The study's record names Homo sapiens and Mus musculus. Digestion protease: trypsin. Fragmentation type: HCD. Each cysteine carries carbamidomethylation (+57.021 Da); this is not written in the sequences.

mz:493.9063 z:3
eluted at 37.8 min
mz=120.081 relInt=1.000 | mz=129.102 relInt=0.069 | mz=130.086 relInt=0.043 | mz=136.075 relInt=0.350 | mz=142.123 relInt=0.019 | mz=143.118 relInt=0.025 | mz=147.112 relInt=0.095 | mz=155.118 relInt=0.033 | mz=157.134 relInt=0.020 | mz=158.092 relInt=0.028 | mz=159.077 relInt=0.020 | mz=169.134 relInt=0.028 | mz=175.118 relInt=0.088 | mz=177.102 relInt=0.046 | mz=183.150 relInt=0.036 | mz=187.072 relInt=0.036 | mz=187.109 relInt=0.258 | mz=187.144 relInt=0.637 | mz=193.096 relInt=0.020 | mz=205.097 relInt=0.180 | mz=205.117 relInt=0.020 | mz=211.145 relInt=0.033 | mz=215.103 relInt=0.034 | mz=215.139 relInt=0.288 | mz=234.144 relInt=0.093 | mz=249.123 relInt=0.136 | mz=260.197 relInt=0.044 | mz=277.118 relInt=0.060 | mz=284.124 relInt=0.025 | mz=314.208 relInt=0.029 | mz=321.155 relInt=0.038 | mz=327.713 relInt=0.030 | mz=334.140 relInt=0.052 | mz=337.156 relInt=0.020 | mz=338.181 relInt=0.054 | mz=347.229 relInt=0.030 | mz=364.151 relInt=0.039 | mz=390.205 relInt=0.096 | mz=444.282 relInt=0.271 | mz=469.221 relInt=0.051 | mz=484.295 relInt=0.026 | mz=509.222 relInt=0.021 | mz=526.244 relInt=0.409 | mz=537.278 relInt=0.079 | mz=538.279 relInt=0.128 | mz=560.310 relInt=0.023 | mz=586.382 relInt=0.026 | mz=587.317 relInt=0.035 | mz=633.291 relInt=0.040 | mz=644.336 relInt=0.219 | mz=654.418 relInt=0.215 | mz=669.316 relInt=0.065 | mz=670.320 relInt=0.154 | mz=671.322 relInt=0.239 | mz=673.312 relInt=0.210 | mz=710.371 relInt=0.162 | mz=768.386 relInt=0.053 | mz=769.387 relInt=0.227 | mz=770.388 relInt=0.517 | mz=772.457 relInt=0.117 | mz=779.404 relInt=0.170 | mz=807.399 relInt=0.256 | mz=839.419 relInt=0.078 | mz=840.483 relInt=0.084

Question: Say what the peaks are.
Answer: 175.12 [y1 +R]; 338.18 [y2 +Y]; 469.22 [y3 +M]; 526.24 [y4 +G]; 673.31 [y5 +F]; 337.16 [y5 2+]; 633.29 [y10 2+]; 215.14 [b2 +TI]; 587.32 [b5 +RSE]; 644.34 [b6 +G]; 807.40 [b7 +Y]; 158.09 [y1-NH3]; 321.16 [y2-NH3]; 509.22 [y4-NH3]; 187.14 [a2]; 779.40 [a7]; 159.08 [int(EG-CO)]; 187.07 [int(EG)]; 120.08 [imm(F)]; 136.08 [imm(Y)]

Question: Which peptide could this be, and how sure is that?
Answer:
* TIRSEGYFGMYR, 99%
Looks chimeric with: FGEPIPISK (2+), giving 147.11 [y1]; 205.10 [b2]; 234.14 [y2]; 334.14 [b3]; 347.23 [y3]; 444.28 [y4]; 654.42 [y6]; 840.48 [y8]